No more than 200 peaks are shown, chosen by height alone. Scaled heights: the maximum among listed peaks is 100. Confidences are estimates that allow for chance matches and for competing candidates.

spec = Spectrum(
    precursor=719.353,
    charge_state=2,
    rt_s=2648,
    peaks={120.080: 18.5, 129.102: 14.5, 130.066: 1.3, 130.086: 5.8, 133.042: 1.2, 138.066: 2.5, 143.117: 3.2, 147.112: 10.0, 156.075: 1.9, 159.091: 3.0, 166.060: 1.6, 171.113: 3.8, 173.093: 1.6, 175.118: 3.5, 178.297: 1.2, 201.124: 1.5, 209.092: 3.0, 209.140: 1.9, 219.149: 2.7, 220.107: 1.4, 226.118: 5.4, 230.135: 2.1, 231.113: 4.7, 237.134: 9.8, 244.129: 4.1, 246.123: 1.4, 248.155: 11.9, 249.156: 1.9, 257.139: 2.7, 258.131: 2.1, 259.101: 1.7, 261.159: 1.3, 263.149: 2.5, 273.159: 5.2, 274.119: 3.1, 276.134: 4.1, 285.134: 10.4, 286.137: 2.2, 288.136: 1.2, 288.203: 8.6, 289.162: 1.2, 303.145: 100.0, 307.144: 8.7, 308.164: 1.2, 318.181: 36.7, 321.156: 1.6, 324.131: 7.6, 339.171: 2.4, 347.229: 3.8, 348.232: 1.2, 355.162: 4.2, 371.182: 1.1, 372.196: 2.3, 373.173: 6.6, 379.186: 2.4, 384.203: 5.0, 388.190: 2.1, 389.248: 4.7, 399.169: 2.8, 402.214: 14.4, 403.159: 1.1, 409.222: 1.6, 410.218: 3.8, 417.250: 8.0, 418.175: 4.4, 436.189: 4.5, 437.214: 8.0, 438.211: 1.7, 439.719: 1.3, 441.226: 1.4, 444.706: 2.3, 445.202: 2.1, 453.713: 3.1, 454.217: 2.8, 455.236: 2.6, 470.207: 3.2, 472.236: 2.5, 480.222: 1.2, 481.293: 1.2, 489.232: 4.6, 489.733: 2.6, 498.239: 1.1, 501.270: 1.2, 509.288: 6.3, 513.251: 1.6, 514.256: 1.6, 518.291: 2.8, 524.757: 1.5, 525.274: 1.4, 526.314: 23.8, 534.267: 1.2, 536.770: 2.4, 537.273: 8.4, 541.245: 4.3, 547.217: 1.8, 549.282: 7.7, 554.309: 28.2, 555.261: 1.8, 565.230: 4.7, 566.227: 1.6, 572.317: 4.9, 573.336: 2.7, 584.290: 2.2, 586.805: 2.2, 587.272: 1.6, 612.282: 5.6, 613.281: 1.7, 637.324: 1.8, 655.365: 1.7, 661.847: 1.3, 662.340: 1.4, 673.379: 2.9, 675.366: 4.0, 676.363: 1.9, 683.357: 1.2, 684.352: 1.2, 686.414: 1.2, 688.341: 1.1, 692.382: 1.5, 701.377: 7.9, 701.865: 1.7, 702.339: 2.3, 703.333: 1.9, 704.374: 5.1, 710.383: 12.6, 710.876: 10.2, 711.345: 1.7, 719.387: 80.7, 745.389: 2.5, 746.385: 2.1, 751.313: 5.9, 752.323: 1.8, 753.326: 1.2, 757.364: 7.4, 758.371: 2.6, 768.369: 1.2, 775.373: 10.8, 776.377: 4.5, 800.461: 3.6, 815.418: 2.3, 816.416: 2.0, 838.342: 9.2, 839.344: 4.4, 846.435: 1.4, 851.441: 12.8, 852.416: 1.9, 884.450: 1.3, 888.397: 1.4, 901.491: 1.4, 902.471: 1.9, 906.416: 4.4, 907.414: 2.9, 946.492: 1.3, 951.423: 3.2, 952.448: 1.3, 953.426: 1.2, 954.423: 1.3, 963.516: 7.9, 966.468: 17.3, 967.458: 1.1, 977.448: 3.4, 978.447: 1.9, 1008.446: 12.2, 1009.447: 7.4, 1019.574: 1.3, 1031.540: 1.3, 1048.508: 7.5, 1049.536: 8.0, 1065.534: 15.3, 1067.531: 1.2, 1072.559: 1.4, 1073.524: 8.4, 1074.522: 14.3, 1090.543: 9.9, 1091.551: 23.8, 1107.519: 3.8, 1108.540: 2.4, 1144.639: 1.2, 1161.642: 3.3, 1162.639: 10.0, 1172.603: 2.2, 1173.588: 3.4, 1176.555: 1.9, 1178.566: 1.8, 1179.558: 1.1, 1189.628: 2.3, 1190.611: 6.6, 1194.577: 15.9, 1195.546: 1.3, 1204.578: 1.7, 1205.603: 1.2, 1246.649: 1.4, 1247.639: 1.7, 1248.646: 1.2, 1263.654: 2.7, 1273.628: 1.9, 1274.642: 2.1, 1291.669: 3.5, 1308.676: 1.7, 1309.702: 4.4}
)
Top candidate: DKEVDFWTELR, confident
Formula: C65H96N16O21 | Calculated monoisotopic mass: 1436.6936 Da | Bonds covered: 10 of 10 | Organism: Mus musculus | Observed mass: 1436.691 Da
Fragment ions:
m/z 120.080: Imm-F
m/z 159.091: Imm-W
m/z 175.118: y1
m/z 226.118: b2-H2O
m/z 244.129: b2
m/z 285.134: b5-H2O++
m/z 288.203: y2
m/z 355.162: b3-H2O
m/z 373.173: b3
m/z 417.250: y3
m/z 472.236: b4
m/z 501.270: y4-NH3
m/z 518.291: y4
m/z 524.757: y8-NH3++
m/z 587.272: b5
m/z 661.847: y10++
m/z 704.374: y5
m/z 851.441: y6
m/z 966.468: y7
m/z 1048.508: y8-NH3
m/z 1065.534: y8
m/z 1176.555: y9-H2O
m/z 1194.577: y9
Looks chimeric with: DAHLPPGSMAAVGLSWEEC(+57.02)K [z=3] - y1 147.112, y2 307.144, b3 324.131, y3 436.189, b4 437.214, b5 534.267, y4 565.230, b7 688.341, b8 775.373, y6 838.342, b9 906.416, y7 951.423, b10 977.448, y8 1008.446, y9 1107.519, b13 1204.578

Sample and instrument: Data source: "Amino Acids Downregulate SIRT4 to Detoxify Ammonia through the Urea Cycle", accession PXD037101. The sample material stems from Mus musculus. Conditions of this sample: material: liver; extract: carbamyl-lysine peptide immunoenrichment. Enzyme: trypsin. The mass spectrometer used was Orbitrap Fusion Lumos, with HCD as the fragmentation method.